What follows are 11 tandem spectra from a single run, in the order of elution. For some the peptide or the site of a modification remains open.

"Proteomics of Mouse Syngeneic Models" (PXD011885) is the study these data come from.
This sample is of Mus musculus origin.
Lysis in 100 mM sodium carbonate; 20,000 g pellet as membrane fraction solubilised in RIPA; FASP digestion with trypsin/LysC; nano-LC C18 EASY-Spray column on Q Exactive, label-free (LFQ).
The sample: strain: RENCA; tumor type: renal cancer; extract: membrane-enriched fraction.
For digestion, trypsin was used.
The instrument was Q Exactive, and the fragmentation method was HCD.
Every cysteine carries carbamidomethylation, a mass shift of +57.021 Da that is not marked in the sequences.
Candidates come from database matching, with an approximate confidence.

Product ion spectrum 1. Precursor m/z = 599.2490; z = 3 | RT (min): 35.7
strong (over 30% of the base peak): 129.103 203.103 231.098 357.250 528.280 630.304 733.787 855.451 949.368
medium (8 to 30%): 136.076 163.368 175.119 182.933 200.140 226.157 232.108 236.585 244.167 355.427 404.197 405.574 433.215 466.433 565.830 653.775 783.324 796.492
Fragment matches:
- 244.17: y2 +PK
- 404.20: y3 +C
- 949.37: y8
- 653.78: y12++
- 733.79: y13++ +C
- 783.32: y14++ +V
- 231.10: b2 +TE
- 129.10: y1-H2O
- 226.16: y2-H2O
- 203.10: a2
Leading candidate: TEVCGGDKGPCCACPK
Conf.: 0.90

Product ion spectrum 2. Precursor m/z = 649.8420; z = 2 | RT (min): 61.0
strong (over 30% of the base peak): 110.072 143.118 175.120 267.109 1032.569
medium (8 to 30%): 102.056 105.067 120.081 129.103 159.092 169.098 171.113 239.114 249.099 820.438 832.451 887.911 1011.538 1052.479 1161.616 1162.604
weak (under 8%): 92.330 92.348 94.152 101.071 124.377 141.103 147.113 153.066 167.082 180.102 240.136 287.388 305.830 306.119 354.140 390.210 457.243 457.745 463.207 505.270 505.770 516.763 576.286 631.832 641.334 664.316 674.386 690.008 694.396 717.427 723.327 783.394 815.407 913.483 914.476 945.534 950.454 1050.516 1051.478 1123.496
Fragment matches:
- 175.12: y1 +R
- 832.45: y7
- 945.53: y8 +L
- 1032.57: y9 +S
- 1161.62: y10 +E
- 267.11: b2 +HE
- 354.14: b3 +S
- 249.10: b2-H2O
- 239.11: a2
- 102.06: immonium E
- 110.07: immonium H
Leading candidate: HESLTSLNLER
Conf.: 0.99

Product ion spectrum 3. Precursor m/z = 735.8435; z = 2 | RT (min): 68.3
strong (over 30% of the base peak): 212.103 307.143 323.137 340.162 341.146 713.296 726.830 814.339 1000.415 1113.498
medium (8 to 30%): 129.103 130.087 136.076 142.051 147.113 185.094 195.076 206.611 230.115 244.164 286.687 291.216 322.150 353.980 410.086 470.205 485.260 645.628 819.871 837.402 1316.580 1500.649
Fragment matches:
- 147.11: y1 +K
- 307.14: y2 +C
- 470.21: y3 +Y
- 713.30: y5 +NE
- 814.34: y6 +T
- 1000.42: y7 +W
- 1113.50: y8 +L
- 230.12: b2 +QT
- 129.10: y1-H2O
- 130.09: y1-NH3
- 212.10: b2-H2O
- 340.16: b3-H2O
- 341.15: b3-NH3
- 726.83: precursor-H2O++
- 136.08: immonium Y
Leading candidate: QTQLWTNEYCK
Conf.: 0.99

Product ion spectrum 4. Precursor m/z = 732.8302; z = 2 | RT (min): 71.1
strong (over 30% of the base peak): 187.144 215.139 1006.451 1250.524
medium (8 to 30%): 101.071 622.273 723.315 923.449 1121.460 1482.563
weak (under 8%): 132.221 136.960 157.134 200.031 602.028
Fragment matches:
- 622.27: y6
- 723.32: y7 +T
- 1006.45: y9 +PW
- 1121.46: y10 +D
- 1250.52: y11 +E
- 215.14: b2 +TL
- 187.14: a2
Leading candidate: TLEDPWTGSESDK
Conf.: 0.90

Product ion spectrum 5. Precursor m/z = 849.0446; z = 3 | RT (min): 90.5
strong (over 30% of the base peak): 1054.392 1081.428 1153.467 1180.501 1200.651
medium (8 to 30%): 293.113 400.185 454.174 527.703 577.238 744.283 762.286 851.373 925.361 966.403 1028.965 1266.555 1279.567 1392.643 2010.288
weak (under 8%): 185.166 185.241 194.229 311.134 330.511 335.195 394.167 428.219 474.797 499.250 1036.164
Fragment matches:
- 335.20: y3 +TSK
- 851.37: y8
- 966.40: y9 +D
- 1081.43: y10 +D
- 1180.50: y11 +V
- 1279.57: y12 +V
- 1392.64: y13 +I
- 762.29: b6
- 925.36: b7 +Y
- 1054.39: b8 +E
- 527.70: b8++
- 1153.47: b9 +V
- 577.24: b9++
- 1266.56: b10 +I
- 744.28: b6-H2O
- 454.17: b7-H2O++
- 293.11: internal YE
Leading candidate: HDCTFTYEVIVVDDGSEDQTSK
Conf.: 0.90

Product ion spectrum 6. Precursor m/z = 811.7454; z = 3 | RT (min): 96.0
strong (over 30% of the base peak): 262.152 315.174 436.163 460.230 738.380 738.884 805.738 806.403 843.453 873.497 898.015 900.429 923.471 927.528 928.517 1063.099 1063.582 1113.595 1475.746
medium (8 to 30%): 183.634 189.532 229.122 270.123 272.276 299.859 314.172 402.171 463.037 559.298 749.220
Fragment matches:
- 262.15: y2 +SR
- 927.53: y9
- 1113.60: y11 +GE
- 1475.75: y15
- 738.38: y15++
- 843.45: y17++ +PL
- 923.47: y18++ +C
- 402.17: b3 +QWS
- 805.74: precursor-H2O+++
Leading candidate: QWSSVCPLPAGHGEPGIAVLDSR
Conf.: 0.90

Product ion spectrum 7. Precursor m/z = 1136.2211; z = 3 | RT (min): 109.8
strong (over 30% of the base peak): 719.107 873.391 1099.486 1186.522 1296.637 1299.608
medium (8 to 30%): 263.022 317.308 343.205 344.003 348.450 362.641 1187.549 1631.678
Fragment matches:
- 873.39: y8
- 1099.49: y10 +PE
- 1186.52: y11 +S
- 1299.61: y12 +L
- 1296.64: y24++
Leading candidate: LSAEDLDAPGSPNSHIVYQLLSPEPEEGAENK
Conf.: 0.60

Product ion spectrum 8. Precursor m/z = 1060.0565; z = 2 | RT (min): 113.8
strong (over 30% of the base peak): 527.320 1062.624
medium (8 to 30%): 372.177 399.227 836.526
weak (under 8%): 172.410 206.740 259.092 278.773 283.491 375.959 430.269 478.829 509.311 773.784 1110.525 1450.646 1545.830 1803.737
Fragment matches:
- 430.27: y4
- 527.32: y5 +P
- 836.53: y8 +PLV
- 1062.62: y10 +PE
- 259.09: b2 +EE
- 372.18: b3 +L
- 509.31: y5-H2O
Leading candidate: EELIEEWQPEPLVPPVSK
Conf.: 0.90

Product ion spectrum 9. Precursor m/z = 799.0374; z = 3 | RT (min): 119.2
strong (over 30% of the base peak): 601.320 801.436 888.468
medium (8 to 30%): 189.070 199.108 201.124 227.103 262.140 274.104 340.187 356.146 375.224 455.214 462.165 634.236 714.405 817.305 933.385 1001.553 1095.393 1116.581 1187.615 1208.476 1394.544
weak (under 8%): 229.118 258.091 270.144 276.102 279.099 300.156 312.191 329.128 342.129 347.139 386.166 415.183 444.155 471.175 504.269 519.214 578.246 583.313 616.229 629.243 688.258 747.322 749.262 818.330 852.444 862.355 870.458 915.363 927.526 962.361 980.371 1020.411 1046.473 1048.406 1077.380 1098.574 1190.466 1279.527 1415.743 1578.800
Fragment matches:
- 262.14: y2 +DK
- 375.22: y3 +I
- 504.27: y4 +E
- 601.32: y5 +P
- 714.41: y6 +L
- 801.44: y7 +S
- 888.47: y8 +S
- 1001.55: y9 +L
- 1116.58: y10 +D
- 1187.62: y11 +A
- 1578.80: y14 +YDL
- 189.07: b2 +GM
- 276.10: b3 +S
- 347.14: b4 +A
- 462.17: b5 +D
- 688.26: b7 +PE
- 817.31: b8 +E
- 980.37: b9 +Y
- 1095.39: b10 +D
- 1208.48: b11 +L
- 1279.53: b12 +A
- 1394.54: b13 +D
- 583.31: y5-H2O
- 870.46: y8-H2O
- 1098.57: y10-H2O
- 258.09: b3-H2O
- 329.13: b4-H2O
- 444.16: b5-H2O
- 962.36: b9-H2O
- 1077.38: b10-H2O
- 1190.47: b11-H2O
- 199.11: internal PE-CO
- 201.12: internal LS
- 227.10: internal PE
- 229.12: internal DL
- 274.10: internal SAD
- 279.10: internal YD
- 300.16: internal DLA
- 340.19: internal LPE
- 342.13: internal DPE
- 356.15: internal PEE
- 415.18: internal DLAD
- 455.21: internal PEID
- 471.18: internal DPEE
- 634.24: internal PEEYD
- 747.32: internal PEEYDL
Leading candidate: GMSADPEEYDLADLSSLPEIDK
Conf.: 0.99

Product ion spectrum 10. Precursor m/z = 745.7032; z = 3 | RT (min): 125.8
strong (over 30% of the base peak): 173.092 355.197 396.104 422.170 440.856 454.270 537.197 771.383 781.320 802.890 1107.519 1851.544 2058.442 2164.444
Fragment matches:
- 422.17: y3 +CDK
- 537.20: y4 +D
- 781.32: y6 +ML
- 1107.52: y9 +LNV
- 173.09: b2 +TA
- 355.20: b4-H2O
Leading candidate: TALSIGGAPCTVLNVMLDCDK
Conf.: 0.90

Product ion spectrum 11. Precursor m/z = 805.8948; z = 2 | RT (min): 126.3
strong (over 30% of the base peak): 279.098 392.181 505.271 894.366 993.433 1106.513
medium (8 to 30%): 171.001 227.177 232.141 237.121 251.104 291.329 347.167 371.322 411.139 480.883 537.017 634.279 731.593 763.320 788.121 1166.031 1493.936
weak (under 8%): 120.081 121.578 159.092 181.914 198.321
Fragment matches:
- 232.14: y2 +GR
- 347.17: y3 +D
- 634.28: y6 +ATD
- 763.32: y7 +E
- 894.37: y8 +M
- 993.43: y9 +V
- 1106.51: y10 +L
- 279.10: b2 +DY
- 392.18: b3 +L
- 505.27: b4 +L
- 251.10: a2
- 227.18: internal LL
Leading candidate: DYLLLVMEATDDGR
Conf.: 0.99